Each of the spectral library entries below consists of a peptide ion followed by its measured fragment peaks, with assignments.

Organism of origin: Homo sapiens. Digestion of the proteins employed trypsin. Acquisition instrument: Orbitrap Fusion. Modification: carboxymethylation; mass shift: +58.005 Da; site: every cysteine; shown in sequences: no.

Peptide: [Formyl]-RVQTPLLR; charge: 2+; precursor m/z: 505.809
(110.071) 0.120, (115.087) 0.068, (116.071) 0.076
(120.081) 0.189, (129.102) 0.438, (130.087) 0.120
(132.081) 0.136, (136.075) 0.363, (147.113) 0.207
(157.135) 0.091, (158.092) 0.133 (y1-NH3), (159.092) 0.108
(173.466) 0.111, (175.119) 1.000 (y1), (183.150) 0.063
(185.103) 0.164 (b1), (187.087) 0.312, (187.106) 0.081
(201.125) 0.064, (230.129) 0.133, (239.151) 0.096
(258.124) 0.169, (261.158) 0.152, (267.146) 0.162 (b2-NH3)
(271.177) 0.142 (y2-NH3), (284.174) 0.068 (b2), (299.062) 0.098
(301.059) 0.076, (305.669) 0.069 (b5++), (348.189) 0.203
(403.217) 0.080, (419.001) 0.065, (461.274) 0.125
(468.260) 0.083, (475.292) 0.066, (480.227) 0.077
(483.303) 0.092, (483.800) 0.411, (485.293) 0.077
(488.299) 0.083, (491.810) 0.065, (495.271) 0.074 (b4-H2O)
(496.805) 0.262 (precursor-H2O++), (498.344) 0.333 (y4), (513.280) 0.222 (b4)
(555.367) 0.076, (579.340) 0.085, (599.391) 0.262 (y5)
(614.814) 0.123, (624.338) 0.223, (681.440) 0.081
(691.870) 0.095, (695.422) 0.130 (a6), (705.408) 0.071 (b6-H2O)
(723.421) 0.585 (b6), (727.452) 0.204 (y6), (735.371) 0.246
(752.395) 0.254, (754.392) 0.117, (808.510) 0.294 (y7-H2O)
(820.429) 0.087, (826.517) 0.155 (y7), (836.504) 0.382 (b7)
(854.523) 0.073
Confidence: probable

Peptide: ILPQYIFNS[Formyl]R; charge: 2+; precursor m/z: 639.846
(110.072) 0.068, (111.921) 0.056, (115.087) 0.091
(120.081) 0.403 (imm F), (129.102) 0.271, (130.087) 0.124
(133.026) 0.065, (136.076) 0.215 (imm Y), (139.236) 0.061
(142.108) 0.054, (143.868) 0.069, (144.082) 0.174
(146.035) 0.062, (147.113) 0.103, (148.721) 0.072
(170.061) 0.104, (171.092) 0.079, (171.114) 0.075
(173.468) 0.697, (175.119) 0.221 (y1), (183.113) 0.105
(187.143) 0.103, (188.072) 0.099, (198.125) 0.098 (int(PQ-CO))
(199.181) 0.330 (a2), (210.911) 0.071, (226.119) 0.603 (int(PQ))
(227.176) 0.121 (b2), (255.171) 0.240, (333.161) 0.081
(354.239) 0.118, (389.184) 0.171 (int(PQY)), (429.457) 0.089
(481.232) 0.091, (481.471) 0.130, (518.253) 0.254 (y8-NH3++)
(520.319) 0.093, (526.765) 0.526 (y8++), (534.232) 0.122 (y4-NH3)
(536.254) 0.093, (551.260) 0.361 (y4), (595.806) 0.089
(601.346) 0.132, (632.355) 0.131, (650.367) 0.140
(664.346) 0.323 (y5), (708.379) 0.103, (781.392) 0.100
(827.412) 1.000 (y6), (854.363) 0.177, (861.402) 0.154
(888.435) 0.112, (889.481) 0.423, (921.477) 0.118
(925.394) 0.276, (926.423) 0.105, (955.473) 0.210 (y7)
(956.457) 0.184, (989.559) 0.099 (b8), (1052.526) 0.608 (y8)
(1204.754) 0.092
Confidence: probable